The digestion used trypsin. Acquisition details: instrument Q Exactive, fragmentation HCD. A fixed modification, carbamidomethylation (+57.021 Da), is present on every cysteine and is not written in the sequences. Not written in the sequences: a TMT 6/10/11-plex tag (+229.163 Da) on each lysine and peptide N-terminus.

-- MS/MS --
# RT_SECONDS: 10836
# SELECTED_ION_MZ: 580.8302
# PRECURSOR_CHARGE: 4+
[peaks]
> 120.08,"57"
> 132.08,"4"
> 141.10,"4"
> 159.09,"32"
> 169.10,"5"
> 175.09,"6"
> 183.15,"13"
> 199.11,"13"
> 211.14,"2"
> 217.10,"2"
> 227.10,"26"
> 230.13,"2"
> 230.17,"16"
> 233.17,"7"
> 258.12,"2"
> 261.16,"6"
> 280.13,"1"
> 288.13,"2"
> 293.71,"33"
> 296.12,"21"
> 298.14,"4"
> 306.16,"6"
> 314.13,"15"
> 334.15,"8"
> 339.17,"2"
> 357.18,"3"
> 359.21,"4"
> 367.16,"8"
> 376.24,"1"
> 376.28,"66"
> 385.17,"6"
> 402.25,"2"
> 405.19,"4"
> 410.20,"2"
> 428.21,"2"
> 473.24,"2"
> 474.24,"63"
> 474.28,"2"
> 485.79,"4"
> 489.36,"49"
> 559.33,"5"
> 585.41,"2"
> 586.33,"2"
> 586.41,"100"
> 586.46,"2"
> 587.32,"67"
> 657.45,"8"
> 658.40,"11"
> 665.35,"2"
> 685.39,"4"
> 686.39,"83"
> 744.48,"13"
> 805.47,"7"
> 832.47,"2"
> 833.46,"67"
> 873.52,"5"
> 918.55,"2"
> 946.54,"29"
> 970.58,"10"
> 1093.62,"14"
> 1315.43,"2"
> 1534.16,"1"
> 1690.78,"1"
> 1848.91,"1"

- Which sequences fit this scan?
  EDLVFIFWAPESAPLK
Posterior probability: 99%

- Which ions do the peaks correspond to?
    376.28 y1
  489.36 y2
  586.41 y3
  293.71 y3^2
  657.45 y4
  744.48 y5
  873.52 y6
  970.58 y7
  485.79 y7^2
  359.21 b1
  474.24 b2
  587.32 b3
  686.39 b4
  833.46 b5
  946.54 b6
  1093.62 b7
  559.33 a3
  658.40 a4
  805.47 a5
  918.55 a6
  141.10 int AP-CO
  169.10 int AP
  183.15 int PL-CO
  199.11 int PE-CO
  211.14 int PL
  227.10 int PE
  230.13 int WA-CO
  233.17 int FI-CO
  258.12 int WA
  261.16 int FI
  280.13 int APE-H2O
  296.12 int PES-H2O
  298.14 int APE
  306.16 int FW-CO
  314.13 int PES
  334.15 int FW
  385.17 int APES
  405.19 int FWA
  120.08 F immonium
  159.09 W immonium
  230.17 tag ion

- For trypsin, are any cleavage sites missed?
  Zero.

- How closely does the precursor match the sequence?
  The theoretical value, m/z 580.8303, yields a relative error of -0.2 ppm.

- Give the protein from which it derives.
  Cofilin-1 (CFL1, P23528), residues 97 to 112 (shared; other genes: 1).

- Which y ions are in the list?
  y1, y2, y3, y4, y5, y6 and y7.